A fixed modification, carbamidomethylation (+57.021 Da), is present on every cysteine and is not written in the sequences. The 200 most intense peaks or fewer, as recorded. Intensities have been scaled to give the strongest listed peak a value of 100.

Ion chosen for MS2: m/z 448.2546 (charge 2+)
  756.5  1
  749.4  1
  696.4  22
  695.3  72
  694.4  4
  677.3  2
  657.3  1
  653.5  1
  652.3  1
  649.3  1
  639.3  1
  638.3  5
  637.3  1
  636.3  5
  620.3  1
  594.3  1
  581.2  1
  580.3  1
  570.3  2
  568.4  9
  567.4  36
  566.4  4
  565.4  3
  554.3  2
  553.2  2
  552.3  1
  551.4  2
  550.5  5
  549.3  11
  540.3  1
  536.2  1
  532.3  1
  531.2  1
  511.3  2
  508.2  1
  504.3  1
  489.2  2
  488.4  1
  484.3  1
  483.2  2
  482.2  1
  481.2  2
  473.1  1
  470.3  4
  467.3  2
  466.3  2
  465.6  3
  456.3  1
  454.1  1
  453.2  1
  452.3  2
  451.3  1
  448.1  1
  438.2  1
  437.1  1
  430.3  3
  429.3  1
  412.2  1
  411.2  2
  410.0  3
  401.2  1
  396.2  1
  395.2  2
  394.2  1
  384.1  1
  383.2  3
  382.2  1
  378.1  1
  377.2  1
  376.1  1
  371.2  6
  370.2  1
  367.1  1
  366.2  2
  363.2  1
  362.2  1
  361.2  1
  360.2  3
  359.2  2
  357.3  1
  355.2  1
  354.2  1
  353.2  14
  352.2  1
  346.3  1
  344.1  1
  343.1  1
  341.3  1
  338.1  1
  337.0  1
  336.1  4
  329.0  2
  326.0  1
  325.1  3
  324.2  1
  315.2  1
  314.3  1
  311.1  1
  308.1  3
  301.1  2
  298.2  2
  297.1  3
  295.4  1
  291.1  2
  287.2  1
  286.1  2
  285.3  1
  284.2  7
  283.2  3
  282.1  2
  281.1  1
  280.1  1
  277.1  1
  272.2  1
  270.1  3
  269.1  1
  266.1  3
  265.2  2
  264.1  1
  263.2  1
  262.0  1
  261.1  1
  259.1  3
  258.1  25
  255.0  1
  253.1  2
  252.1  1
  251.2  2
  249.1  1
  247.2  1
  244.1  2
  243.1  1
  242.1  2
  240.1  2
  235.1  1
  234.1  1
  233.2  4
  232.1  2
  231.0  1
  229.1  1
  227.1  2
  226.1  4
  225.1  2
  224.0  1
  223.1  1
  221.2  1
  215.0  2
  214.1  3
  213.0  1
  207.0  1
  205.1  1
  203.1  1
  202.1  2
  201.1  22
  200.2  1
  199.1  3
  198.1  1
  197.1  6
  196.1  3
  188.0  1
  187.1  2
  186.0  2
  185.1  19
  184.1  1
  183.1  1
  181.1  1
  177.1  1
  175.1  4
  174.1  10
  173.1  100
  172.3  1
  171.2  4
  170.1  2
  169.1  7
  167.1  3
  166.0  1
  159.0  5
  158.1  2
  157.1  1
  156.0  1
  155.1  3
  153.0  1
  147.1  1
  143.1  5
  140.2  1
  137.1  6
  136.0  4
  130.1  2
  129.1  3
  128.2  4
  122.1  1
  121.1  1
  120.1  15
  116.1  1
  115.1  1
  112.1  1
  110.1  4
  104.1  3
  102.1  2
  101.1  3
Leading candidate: SLGAPVWR[+10.0083], very high
Mass error: -0.5 ppm | Intensity explained: 52% | Organism: Homo sapiens
Fragment ions: y1 (185.1) | y2 (371.2) | y3 (470.3) | y4 (567.4) | y5 (638.3) | y6 (695.3) | b2 (201.1) | b3 (258.1) | y1-18 (167.1) | y2-18 (353.2) | y4-18 (549.3) | b3-18 (240.1) | a2 (173.1) | immonium W (159.0) | y2-18 13C (354.2) | y4-18 13C (550.5) | y4 13C (568.4) | y5 13C (639.3) | y6 13C (696.4)

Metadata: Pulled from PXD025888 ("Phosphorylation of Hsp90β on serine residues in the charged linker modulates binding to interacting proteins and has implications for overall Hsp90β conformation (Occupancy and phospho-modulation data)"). This one is from Homo sapiens. The spectra were recorded on Orbitrap Fusion. Low-resolution MS/MS; allow 0.5 m/z on fragment masses.